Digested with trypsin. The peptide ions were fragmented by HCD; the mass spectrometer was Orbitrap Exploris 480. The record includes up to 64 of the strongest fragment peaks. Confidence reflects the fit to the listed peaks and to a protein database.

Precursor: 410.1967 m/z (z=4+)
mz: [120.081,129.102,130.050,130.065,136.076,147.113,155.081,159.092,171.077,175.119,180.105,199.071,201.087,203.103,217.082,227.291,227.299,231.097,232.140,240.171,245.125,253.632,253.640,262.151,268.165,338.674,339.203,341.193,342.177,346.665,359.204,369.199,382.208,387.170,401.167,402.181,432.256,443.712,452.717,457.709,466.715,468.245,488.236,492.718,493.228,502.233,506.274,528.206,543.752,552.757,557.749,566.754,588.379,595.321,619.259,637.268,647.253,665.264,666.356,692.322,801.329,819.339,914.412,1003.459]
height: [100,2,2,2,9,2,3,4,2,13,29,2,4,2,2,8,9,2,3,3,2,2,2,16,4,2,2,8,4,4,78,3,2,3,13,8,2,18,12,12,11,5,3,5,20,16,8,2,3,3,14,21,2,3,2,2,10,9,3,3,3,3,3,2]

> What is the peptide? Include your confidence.
ESSSHHPGIAEFPSR
Confidence: firm
Other possibilities: none close

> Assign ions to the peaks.
y1 (175.12); y2 (262.15); y3 (359.20); y3++ (180.11); y4 (506.27); y4++ (253.64); b2 (217.08); b5 (528.21); b6 (665.26); b8 (819.34); b9++ (466.72); b10 (1003.46); b10++ (502.23); b11++ (566.75); y2-NH3 (245.13); y3-H2O (341.19); y3-NH3 (342.18); b2-H2O (199.07); b6-H2O (647.25); b8-H2O (801.33); b8-H2O++ (401.17); b9-H2O (914.41); b9-H2O++ (457.71); b10-H2O++ (493.23); b11-H2O++ (557.75); a6 (637.27); int(PG) (155.08); int(AE) (201.09); int(PGI) (268.17); int(PGIA) (339.20); int(PGIAE) (468.25); immonium F (120.08)

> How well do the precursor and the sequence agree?
The calculated m/z equals 410.1971; accordingly, the error equals -1.0 ppm.

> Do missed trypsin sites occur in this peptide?
Missed sites: 0.

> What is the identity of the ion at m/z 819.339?
m/z 819.339 represents b8, namely the first 8 residues (ESSSHHPG), charge 1+.

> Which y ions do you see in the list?
y1, y2, y3 and y4.